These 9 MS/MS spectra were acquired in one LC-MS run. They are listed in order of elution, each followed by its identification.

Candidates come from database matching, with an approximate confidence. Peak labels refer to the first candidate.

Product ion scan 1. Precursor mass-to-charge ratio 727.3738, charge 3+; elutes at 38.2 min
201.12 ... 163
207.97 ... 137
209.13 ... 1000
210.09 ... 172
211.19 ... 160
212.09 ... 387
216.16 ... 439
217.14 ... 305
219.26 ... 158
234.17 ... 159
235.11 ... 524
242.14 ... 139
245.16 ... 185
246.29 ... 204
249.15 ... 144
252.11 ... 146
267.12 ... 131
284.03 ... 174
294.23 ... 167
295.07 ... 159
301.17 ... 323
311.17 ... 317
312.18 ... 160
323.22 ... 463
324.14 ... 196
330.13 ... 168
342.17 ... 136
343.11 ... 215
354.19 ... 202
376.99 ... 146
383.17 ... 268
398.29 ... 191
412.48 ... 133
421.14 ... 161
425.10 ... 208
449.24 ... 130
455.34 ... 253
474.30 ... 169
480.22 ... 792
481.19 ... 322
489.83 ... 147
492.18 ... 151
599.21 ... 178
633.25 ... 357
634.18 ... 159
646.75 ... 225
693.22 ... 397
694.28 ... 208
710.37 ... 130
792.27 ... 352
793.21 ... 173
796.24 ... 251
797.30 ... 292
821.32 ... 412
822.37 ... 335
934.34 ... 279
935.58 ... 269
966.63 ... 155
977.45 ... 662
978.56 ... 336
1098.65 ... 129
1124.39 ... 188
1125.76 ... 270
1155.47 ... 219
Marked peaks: b2 209.13 | y2 246.29 | b3 323.22 | y3 383.17 | b8++ 455.34 | y4 480.22 | y4 M+1 481.19 | b9-H2O++ 489.83 | y5-H2O 599.21 | b6 633.25 | b6 M+1 634.18 | y12++ 693.22 | b7 796.24 | y7 821.32 | y8 934.34
Assignment: AHNPNVYLSSYIGFHPHVK
Reliability: 99%

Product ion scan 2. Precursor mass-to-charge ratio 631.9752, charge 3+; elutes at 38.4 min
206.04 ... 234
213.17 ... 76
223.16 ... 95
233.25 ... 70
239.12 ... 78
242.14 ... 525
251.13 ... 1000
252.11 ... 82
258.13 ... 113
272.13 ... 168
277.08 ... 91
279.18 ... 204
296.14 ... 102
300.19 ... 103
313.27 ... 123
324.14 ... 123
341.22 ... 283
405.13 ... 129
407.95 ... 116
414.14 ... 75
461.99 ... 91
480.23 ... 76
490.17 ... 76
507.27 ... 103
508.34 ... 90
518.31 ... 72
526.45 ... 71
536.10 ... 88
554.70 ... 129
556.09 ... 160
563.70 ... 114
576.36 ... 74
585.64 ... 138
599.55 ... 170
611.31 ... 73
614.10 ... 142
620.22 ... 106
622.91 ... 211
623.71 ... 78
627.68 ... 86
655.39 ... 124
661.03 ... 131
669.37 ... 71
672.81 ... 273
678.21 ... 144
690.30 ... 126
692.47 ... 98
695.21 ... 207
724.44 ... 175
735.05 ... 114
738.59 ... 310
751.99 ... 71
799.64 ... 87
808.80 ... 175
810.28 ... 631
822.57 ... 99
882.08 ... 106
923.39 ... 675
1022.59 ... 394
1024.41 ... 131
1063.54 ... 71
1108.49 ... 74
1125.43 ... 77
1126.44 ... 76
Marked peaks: y2 233.25 | a2 251.13 | b2 279.18 | b4-H2O 518.31 | y9++ 526.45 | b4 536.10 | y10++ or b14+++ 554.70 | y4 556.09 | b11-H2O++ 611.31 | b11++ 620.22 | y5 655.39 | b12-H2O++ 661.03 | y13-H2O++ 735.05 | b13++ 738.59 | y14++ 808.80 | b14-H2O++ 822.57 | y15++ 882.08 | y10 1108.49
Assignment: MFEQIHGGTHTVHWLT
Reliability: 99%

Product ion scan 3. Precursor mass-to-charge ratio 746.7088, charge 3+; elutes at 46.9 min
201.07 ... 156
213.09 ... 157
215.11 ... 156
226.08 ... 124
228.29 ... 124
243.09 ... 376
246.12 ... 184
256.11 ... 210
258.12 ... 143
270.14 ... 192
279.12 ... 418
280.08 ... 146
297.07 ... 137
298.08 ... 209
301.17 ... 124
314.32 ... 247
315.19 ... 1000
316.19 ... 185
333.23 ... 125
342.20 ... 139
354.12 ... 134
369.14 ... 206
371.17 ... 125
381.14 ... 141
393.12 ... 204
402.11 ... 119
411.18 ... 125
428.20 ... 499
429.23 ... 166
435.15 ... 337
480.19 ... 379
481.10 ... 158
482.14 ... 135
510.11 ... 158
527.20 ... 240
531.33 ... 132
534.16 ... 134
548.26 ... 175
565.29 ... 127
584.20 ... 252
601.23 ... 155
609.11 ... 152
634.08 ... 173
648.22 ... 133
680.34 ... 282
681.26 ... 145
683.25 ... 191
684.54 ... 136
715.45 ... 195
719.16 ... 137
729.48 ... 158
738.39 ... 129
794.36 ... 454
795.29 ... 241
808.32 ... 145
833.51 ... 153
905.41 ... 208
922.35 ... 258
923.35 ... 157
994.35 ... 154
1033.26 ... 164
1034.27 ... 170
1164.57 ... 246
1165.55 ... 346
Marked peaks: y2 246.12 | b3-H2O 297.07 | b3-NH3 298.08 | b3 315.19 | y3 393.12 | b4 428.20 | b4 M+1 429.23 | y4 480.19 | y4 M+1 481.10 | b5 527.20 | b6 584.20 | y5 609.11 | y6 680.34 | y6 M+1 681.26 | b7 683.25 | y7 794.36 | y7 M+1 795.29 | y8-NH3 905.41 | y8 922.35 | y10 1164.57
Assignment: NAELVGVYDINQQNAESFVK
Reliability: 99%

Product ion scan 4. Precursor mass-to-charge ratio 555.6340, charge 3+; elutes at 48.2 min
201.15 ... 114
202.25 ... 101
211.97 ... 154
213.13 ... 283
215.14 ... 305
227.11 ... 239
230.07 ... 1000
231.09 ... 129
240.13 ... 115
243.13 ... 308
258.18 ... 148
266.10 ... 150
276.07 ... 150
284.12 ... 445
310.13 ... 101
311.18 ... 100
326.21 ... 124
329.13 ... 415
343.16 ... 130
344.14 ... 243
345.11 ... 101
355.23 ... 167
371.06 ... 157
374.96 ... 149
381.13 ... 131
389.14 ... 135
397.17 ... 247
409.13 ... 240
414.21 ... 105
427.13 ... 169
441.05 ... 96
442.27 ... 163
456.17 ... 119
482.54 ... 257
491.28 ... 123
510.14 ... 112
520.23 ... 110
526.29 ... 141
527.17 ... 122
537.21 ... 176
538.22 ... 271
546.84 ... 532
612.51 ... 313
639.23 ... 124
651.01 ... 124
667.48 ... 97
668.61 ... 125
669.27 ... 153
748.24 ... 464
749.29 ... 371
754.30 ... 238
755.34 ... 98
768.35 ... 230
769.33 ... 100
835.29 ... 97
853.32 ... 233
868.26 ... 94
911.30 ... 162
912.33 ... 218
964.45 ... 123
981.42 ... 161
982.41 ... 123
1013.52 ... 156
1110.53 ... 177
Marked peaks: b2 230.07 | y2 276.07 | b3 329.13 | y3 389.14 | a4 414.21 | y7++ 427.13 | b4 442.27 | b8++ 456.17 | y8++ 491.28 | y4 526.29 | b5-NH3 538.22 | y9-H2O++ 546.84 | y10++ 612.51 | y5 or b11++ 639.23 | y6 754.30 | y6 M+1 755.34 | y8-NH3 964.45 | y8 981.42 | y8 M+1 982.41 | y9 1110.53
Assignment: DNVILEQVDLHLEK
Reliability: 99%

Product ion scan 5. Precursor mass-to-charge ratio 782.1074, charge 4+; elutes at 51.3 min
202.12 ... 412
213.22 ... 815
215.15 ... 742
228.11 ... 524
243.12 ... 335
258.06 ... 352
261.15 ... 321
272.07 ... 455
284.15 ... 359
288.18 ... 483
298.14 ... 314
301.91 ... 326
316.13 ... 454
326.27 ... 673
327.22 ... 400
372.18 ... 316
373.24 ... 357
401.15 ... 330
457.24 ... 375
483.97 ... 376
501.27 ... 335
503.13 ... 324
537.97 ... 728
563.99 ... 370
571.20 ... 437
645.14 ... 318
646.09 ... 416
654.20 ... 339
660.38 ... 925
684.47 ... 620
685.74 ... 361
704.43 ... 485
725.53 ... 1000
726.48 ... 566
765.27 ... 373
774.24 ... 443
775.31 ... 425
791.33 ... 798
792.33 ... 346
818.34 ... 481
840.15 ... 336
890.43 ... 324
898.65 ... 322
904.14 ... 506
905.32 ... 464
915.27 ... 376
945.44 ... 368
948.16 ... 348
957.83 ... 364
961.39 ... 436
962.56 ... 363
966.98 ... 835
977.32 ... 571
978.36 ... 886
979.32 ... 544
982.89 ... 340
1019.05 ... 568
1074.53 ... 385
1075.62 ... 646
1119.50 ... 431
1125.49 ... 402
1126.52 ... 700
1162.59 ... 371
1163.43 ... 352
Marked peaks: y2 272.07 | y4 457.24 | y5 571.20 | y6 684.47 | y13++ 725.53 | y16++ 904.14 | b17++ 982.89
Assignment: TTPVTWDMNC[Carbamidomethyl]LEEVC[Carbamidomethyl]GAC[Carbamidomethyl]SMVINGKPR
Reliability: 90%

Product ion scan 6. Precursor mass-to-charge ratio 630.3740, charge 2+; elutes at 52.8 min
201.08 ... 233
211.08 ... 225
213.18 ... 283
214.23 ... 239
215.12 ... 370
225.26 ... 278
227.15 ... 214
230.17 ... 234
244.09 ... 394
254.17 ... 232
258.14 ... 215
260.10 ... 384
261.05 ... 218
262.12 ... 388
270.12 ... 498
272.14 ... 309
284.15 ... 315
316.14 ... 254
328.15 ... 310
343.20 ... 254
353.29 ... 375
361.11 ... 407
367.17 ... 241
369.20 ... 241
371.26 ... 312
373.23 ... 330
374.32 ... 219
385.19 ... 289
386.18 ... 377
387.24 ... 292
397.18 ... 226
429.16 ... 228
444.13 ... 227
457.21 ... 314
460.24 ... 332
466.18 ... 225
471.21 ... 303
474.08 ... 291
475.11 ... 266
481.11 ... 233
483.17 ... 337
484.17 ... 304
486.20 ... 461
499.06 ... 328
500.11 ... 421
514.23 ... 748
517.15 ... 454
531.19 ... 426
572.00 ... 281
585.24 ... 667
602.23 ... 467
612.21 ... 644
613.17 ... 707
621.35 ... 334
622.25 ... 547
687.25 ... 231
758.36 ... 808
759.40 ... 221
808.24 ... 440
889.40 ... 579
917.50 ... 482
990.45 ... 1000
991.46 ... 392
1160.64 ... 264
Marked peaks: y2 260.10 | b3 270.12 | a4 343.20 | b4 371.26 | y3 373.23 | y4 460.24 | a5 474.08 | p-H2O++ 621.35 | b7 or y6 687.25 | y7 758.36 | y7 M+1 759.40 | y8 889.40 | y9 990.45 | y9 M+1 991.46 | y11 1160.64
Assignment: VGITMANLSILK
Reliability: 99%

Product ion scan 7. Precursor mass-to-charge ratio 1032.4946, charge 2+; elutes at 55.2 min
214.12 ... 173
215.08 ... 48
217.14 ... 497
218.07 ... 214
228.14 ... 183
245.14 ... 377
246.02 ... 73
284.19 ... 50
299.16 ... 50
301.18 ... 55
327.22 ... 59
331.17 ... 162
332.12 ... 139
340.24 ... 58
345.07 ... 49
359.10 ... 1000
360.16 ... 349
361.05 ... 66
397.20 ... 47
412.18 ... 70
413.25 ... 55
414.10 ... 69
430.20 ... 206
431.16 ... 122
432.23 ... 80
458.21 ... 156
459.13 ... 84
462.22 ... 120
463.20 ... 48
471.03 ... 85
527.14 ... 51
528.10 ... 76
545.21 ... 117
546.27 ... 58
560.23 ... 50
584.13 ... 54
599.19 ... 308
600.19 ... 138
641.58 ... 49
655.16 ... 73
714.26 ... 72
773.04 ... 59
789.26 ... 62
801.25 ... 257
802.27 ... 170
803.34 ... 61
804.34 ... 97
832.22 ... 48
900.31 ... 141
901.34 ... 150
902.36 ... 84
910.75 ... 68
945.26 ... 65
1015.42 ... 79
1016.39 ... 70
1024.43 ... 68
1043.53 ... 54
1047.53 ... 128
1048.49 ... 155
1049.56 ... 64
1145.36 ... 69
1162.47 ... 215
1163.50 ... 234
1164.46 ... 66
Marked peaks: a2 217.14 | y2 218.07 | b2 245.14 | y3 331.17 | b3 359.10 | b3 M+1 360.16 | a4 430.20 | b4 458.21 | y4 462.22 | y4 M+1 463.20 | b5-H2O 527.14 | b5-NH3 528.10 | b5 545.21 | y5 599.19 | y5 M+1 600.19 | y6 714.26 | b7 789.26 | y7 801.25 | y7 M+1 802.27 | y14++ 804.34 | y8 900.31 | y16-H2O++ 901.34 | b8 902.36 | y9 1047.53 | y10 1162.47 | b10 1164.46
Assignment: MLNVSEDIDFVSDHMLAK
Reliability: 99%

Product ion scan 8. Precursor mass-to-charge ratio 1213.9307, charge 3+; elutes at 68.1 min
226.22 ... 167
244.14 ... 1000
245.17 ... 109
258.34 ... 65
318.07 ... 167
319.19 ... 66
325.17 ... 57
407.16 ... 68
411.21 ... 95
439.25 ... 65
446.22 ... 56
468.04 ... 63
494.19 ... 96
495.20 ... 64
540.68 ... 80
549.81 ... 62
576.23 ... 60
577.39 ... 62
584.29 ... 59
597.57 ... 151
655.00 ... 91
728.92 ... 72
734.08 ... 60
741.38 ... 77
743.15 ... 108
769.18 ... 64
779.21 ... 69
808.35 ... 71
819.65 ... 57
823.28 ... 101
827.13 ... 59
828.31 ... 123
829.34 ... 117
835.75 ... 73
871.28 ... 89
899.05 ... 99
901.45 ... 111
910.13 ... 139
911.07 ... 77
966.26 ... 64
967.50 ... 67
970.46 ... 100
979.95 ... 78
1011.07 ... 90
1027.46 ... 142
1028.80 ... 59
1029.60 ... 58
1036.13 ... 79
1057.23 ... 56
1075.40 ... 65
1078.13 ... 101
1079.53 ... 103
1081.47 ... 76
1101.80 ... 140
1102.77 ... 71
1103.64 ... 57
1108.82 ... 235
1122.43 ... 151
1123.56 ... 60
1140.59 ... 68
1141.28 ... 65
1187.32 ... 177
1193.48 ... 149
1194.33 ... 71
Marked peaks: y2 244.14 | b3 318.07 | y3 407.16 | y4 494.19 | y10++ 597.57 | y11++ 655.00 | b13++ 743.15 | y7 823.28 | b15++ or y22-H2O+++ 828.31 | a8 871.28 | b8 899.05 | b16++ 910.13 | b17++ 966.26 | b9 1027.46 | y19++ 1078.13 | b10-H2O 1122.43 | b10-H2O M+1 1123.56 | y10 1193.48 | y10 M+1 1194.33
Assignment: AMDVC[Carbamidomethyl]ANHKIEESVAYLSSIIDDVRESISYPK
Reliability: 99%

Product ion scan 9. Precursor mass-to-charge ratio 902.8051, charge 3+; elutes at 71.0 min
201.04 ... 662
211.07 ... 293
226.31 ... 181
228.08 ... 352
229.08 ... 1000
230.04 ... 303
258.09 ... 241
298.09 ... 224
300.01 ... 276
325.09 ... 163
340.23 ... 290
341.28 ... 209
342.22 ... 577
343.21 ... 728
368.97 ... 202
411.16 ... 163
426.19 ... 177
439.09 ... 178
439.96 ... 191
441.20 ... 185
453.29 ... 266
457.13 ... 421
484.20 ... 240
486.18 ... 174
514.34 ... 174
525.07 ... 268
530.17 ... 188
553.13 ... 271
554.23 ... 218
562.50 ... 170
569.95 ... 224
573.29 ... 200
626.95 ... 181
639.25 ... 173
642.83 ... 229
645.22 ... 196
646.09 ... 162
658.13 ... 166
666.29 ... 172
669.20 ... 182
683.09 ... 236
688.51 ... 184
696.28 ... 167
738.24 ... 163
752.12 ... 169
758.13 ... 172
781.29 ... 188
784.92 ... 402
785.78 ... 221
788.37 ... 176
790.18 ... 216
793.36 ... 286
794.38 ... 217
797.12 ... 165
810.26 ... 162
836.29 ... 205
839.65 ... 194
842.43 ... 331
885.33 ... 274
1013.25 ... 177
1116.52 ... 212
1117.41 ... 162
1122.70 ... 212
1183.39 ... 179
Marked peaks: a2 201.04 | b2-H2O 211.07 | b2 229.08 | b3 342.22 | b4-NH3 439.09 | b5-NH3 553.13 | b6 683.09 | y6 781.29 | y13++ 784.92 | b7 797.12 | y9 1116.52 | y9 M+1 1117.41 | y20++ 1183.39
Assignment: DILNNINDILPLEIFSTEDFKDK
Reliability: 90%

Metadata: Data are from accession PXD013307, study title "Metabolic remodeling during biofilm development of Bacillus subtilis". Sample source (organism): Bacillus subtilis subsp. subtilis NCIB 3610 = ATCC 6051 = DSM 10. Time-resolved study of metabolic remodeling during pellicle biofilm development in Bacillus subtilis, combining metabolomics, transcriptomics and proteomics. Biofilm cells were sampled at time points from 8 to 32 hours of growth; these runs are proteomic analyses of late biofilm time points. Sample conditions: strain: NCIB 3610; material: pellicle biofilm cells; time: 32 h. Digestion protease: trypsin. Peptide fragmentation: HCD. The fragment scans are low resolution (about ±0.5 m/z).